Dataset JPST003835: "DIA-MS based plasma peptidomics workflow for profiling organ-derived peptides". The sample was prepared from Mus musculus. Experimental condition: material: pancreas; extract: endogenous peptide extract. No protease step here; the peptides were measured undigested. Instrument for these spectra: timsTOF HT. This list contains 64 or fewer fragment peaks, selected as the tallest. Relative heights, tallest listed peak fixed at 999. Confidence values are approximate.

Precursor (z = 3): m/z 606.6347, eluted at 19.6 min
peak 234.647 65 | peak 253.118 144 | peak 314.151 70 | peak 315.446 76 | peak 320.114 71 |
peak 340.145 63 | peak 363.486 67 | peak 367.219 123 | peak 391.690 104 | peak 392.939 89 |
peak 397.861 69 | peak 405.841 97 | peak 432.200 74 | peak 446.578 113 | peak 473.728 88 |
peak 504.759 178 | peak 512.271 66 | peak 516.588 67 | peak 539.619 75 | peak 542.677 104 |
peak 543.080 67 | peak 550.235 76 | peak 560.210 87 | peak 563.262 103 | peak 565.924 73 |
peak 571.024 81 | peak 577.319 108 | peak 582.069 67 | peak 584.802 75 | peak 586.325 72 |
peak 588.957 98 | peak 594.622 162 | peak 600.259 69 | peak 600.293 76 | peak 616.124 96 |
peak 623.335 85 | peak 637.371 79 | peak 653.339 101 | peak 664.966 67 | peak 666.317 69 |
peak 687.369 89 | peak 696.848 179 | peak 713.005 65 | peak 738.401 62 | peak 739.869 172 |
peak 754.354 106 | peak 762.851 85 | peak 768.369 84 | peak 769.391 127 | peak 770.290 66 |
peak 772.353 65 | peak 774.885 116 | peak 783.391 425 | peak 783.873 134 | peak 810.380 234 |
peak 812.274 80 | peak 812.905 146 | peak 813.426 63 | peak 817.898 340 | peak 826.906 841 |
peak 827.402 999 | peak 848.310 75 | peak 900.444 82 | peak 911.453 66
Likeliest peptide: SSRSFTSGPGARISSSSF
Match probability: 90%
Mods: none | Elemental formula: C76H120N24O28 | Calculated mass: 1816.8704 Da | Explained intensity: 46% | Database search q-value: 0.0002 | Taxon: Mus musculus | Observed mass: 1816.882 Da
Peak annotations:
253.12  y2+
314.15  b3-NH3+
340.15  y3+
473.73  b10-H2O++
504.76  y10++
666.32  b6+
739.87  b15++
774.89  b16-NH3++
783.39  y7+
810.38  b8+
817.90  b17-H2O++
826.91  b17++
827.40  b17++ 13C
911.45  y9+